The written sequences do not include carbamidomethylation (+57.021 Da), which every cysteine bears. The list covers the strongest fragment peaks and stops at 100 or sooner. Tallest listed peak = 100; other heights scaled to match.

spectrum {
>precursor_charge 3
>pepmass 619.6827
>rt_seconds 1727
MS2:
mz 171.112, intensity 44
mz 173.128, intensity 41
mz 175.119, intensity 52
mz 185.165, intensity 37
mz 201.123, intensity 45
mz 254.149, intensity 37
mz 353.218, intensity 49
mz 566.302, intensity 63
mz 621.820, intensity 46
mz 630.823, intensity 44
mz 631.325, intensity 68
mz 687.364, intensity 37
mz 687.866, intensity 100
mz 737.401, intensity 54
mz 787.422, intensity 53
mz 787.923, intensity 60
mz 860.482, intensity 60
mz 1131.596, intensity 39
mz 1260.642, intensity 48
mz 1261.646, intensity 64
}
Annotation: {"175.12": "y1 +R", "860.48": "y7", "1131.60": "y10 +GDV", "566.30": "y10^2", "1260.64": "y11 +E", "630.82": "y11^2", "687.36": "y12^2 +I", "787.42": "y14^2 +TV", "171.11": "b2 +LG", "621.82": "y11-H2O^2", "173.13": "TV-CO internal", "201.12": "TV internal", "631.33": "y11^2+i", "787.92": "y14^2+i", "1261.65": "y11+i"}
Peptide call: LGLTVIEGDVEISKLDR
Certainty: 90%
Modifications: none; Molecular formula: C81H141N21O28; Theoretical neutral mass: 1856.0255 Da; Mass error: +0.4 ppm; Bond coverage: 7 of 16; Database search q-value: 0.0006; Order taken from the database: L1-G2, T4-V5, G8-V10, E11-D16

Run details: Conditions of this sample: material: biological traces on historical clothing; extract: SDS-PAGE single band, trypsin digest. The proteins had been digested by trypsin. MS instrument: Orbitrap Astral.